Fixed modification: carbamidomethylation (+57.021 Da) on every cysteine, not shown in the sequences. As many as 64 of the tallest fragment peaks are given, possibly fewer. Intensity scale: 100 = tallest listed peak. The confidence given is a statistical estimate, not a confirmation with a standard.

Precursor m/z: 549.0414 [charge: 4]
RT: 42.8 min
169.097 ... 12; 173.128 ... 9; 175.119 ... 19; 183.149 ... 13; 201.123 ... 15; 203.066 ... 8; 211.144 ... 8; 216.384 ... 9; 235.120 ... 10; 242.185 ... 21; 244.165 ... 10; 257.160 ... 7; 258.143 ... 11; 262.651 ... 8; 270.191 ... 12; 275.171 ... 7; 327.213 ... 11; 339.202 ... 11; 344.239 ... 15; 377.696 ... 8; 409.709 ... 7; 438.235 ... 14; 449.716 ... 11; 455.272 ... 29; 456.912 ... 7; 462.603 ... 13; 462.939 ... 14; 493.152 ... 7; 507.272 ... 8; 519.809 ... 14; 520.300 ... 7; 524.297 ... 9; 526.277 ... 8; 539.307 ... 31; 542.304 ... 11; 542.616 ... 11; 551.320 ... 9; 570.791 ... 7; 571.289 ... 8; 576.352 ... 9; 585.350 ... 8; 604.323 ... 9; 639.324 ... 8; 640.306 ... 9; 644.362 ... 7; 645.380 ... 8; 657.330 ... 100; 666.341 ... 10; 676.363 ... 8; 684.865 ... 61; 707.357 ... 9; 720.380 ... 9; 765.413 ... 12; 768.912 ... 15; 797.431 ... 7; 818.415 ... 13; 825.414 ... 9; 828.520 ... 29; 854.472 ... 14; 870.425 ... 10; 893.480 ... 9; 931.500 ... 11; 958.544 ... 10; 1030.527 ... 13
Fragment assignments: 169.097 int. PA, 183.149 int. PL-28, 203.066 int. SD, 211.144 int. PL, 257.160 y_2-18, 258.143 y_2-17, 262.651 b_5-18^2, 270.191 b_2, 275.171 y_2, 327.213 b_3, 339.202 int. PLQ, 377.696 b_7^2, 438.235 y_3, 455.272 b_4, 456.912 y_11^3, 524.297 b_5-18, 542.304 b_5, 551.320 y_4, 570.791 y_9-18^2, 571.289 y_9-17^2, 604.323 int. PLQHQ, 639.324 b_6-18, 640.306 b_6-17, 657.330 b_6, 666.341 y_5, 676.363 y_11-17^2, 684.865 y_11^2, 720.380 y_12^2, 765.413 y_6, 768.912 y_13^2, 825.414 b_8, 893.480 y_7, 1030.527 y_8
Match: RLGQSDPAPLQHQVDIYQK
Estimated probability: 99%
Mods: none
Formula: C96H153N29O30
Error: +1.2 ppm
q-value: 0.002
Termini: one end was not made by the enzyme
Order not fixed by the main ion series: R1-L2, P9-Q11, Q18-K19

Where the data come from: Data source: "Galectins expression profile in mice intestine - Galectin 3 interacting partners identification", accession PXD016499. The sample was obtained from Mus musculus. Recorded for this sample: strain: C57BL/6; material: jejunum enterocytes. enzyme=trypsin. Ion dissociation was performed by HCD.